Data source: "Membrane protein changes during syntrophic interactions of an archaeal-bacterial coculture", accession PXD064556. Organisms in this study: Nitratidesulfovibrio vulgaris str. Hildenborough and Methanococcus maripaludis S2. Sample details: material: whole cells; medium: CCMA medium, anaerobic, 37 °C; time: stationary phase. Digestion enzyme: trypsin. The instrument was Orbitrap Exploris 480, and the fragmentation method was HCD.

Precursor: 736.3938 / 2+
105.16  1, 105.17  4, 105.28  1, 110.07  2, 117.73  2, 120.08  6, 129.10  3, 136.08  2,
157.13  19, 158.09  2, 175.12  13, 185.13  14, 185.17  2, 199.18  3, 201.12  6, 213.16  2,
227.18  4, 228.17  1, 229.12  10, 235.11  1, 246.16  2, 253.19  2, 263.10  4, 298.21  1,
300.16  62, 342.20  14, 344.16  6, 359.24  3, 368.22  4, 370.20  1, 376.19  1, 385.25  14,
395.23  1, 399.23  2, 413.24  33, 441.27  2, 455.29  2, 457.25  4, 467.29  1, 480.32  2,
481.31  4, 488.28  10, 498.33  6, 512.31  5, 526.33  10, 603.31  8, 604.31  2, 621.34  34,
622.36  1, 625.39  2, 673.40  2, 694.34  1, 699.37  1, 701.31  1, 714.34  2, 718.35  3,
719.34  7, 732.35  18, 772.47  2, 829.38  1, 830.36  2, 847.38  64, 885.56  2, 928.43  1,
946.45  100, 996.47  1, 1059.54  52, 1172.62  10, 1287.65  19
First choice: ALDLLVDEDELAR, probability 99%
Modified residues: none | Matched intensity: 82% | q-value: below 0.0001 | From protein: Dihydroxy-acid dehydratase (ilvD, Q725Q1) | Neutral mass: 1470.773 Da | Residues the ladder does not order: A1-L2
Ion assignments: y(1) (175.12); y(2) (246.16); y(3) (359.24); y(4) (488.28); y(5) (603.31); y(6) (732.35); y(7) (847.38); y(8) (946.45); y(9) (1059.54); y(10) (1172.62); y(11) (1287.65); b(2) (185.13); b(3) (300.16); b(4) (413.24); b(5) (526.33); b(6) (625.39); y(1)-17 (158.09); y(6)-18 (714.34); y(7)-18 (829.38); y(7)-17 (830.36); y(8)-18 (928.43); b(4)-18 (395.23); a(2) (157.13); a(4) (385.25); a(5) (498.33); int LV-28 (185.17); int LL-28 (199.18); int LD-28 (201.12); int LV (213.16); int LL (227.18); int LD (229.12); int LDL (342.20); int DLLV (441.27); int LDLL (455.29)